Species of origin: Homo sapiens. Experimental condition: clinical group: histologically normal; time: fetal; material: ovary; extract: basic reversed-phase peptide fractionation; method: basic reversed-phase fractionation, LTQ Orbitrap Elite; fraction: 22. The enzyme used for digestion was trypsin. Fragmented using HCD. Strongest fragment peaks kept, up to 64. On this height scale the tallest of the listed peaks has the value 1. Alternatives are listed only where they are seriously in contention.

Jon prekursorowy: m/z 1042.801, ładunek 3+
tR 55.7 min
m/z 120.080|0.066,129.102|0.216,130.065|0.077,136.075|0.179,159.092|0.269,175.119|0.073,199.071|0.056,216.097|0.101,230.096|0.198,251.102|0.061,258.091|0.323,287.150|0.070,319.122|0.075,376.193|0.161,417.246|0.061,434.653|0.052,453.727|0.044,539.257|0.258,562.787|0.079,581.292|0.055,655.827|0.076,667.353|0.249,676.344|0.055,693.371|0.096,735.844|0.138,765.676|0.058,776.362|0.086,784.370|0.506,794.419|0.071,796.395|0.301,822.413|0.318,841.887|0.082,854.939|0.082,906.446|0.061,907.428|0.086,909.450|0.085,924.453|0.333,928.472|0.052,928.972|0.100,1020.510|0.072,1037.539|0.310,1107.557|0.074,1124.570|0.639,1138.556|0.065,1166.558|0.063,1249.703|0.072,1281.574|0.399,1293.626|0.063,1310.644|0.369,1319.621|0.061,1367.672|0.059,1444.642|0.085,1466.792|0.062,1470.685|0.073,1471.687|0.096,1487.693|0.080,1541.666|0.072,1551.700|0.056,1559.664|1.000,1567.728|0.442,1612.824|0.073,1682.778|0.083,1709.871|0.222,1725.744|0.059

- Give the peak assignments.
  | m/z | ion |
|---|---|
| 175.119 | y1 +R |
| 376.193 | y3 +NS |
| 539.257 | y4 +Y |
| 667.353 | y5 +K |
| 796.395 | y6 +E |
| 924.453 | y7 +Q |
| 1037.539 | y8 +L |
| 1124.570 | y9 +S |
| 562.787 | y9 2+ |
| 1310.644 | y10 +W |
| 655.827 | y10 2+ |
| 1470.685 | y11 +C(+57.02) |
| 735.844 | y11 2+ |
| 1567.728 | y12 +P |
| 784.370 | y12 2+ |
| 841.887 | y13 2+ +D |
| 693.371 | b5 |
| 822.413 | b6 +E |
| 909.450 | b7 +S |
| 1166.558 | b9 +QE |
| 1281.574 | b10 +D |
| 1444.642 | b11 +Y |
| 1559.664 | b12 +D |
| 906.446 | y7-H2O |
| 907.428 | y7-NH3 |
| 453.727 | y7-H2O 2+ |
| 1020.510 | y8-NH3 |
| 1293.626 | y10-NH3 |
| 287.150 | b2-NH3 |
| 676.344 | b5-NH3 |
| 1541.666 | b12-H2O |
| 794.419 | a6 |
| 1138.556 | a9 |
| 216.097 | int. SQ |
| 230.096 | int. PC(+57.02)-CO |
| 258.091 | int. PC(+57.02) |
| 120.080 | F immonium |
| 136.075 | Y immonium |
| 159.092 | W immonium |
| 1471.687 | y11 isotope |

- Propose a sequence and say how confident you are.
  1. FREFLESQEDYDPC(+57.02)WSLQEKYNSR (99%)